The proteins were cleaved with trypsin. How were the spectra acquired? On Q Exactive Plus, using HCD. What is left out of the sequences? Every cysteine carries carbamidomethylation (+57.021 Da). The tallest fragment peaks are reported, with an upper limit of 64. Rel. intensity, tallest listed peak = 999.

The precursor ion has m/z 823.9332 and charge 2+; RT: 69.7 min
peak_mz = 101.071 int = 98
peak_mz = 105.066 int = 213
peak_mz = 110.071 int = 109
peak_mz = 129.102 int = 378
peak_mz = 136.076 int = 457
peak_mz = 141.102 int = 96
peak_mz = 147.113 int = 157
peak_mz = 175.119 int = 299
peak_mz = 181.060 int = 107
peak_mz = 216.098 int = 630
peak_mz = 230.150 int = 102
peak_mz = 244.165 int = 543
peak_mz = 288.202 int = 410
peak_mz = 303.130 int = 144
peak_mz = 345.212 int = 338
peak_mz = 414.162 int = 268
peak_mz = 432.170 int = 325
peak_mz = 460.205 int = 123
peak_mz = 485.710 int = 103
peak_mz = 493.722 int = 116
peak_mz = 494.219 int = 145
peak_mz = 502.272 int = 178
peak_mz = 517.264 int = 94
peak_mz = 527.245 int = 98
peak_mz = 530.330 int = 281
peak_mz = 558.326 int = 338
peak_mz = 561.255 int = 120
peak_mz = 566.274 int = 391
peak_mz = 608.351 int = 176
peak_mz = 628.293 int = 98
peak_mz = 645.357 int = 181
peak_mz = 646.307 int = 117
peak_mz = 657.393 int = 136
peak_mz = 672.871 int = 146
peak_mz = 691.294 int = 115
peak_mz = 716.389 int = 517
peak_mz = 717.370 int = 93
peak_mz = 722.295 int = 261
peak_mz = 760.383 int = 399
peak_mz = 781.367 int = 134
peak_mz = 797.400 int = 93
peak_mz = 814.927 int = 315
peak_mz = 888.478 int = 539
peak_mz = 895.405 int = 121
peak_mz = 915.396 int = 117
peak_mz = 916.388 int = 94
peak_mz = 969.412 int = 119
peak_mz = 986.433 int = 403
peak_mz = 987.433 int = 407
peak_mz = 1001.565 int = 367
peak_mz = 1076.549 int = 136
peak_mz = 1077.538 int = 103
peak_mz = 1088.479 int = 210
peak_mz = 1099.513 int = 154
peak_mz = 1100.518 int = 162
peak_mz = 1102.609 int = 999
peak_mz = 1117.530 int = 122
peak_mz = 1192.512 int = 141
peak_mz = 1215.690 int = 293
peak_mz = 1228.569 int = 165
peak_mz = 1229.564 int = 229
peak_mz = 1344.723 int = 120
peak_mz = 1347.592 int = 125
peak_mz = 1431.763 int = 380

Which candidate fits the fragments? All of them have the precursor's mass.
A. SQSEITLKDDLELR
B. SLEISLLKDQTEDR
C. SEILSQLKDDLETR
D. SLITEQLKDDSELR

It is A, SQSEITLKDDLELR.

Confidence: firm, 99%
Fragment ions: {"101.071": "immonium Q", "175.119": "y1", "216.098": "b2", "288.202": "y2", "303.130": "b3", "414.162": "b4-H2O", "432.170": "b4", "527.245": "b5-H2O", "530.330": "y4", "608.351": "y10++", "628.293": "b6-H2O", "645.357": "y5", "646.307": "b6", "672.871": "y11++", "716.389": "y12++", "760.383": "y6", "814.927": "precursor-H2O++", "888.478": "y7", "1001.565": "y8", "1099.513": "b10-H2O", "1100.518": "b10-NH3", "1102.609": "y9", "1117.530": "b10", "1215.690": "y10", "1344.723": "y11", "1431.763": "y12"}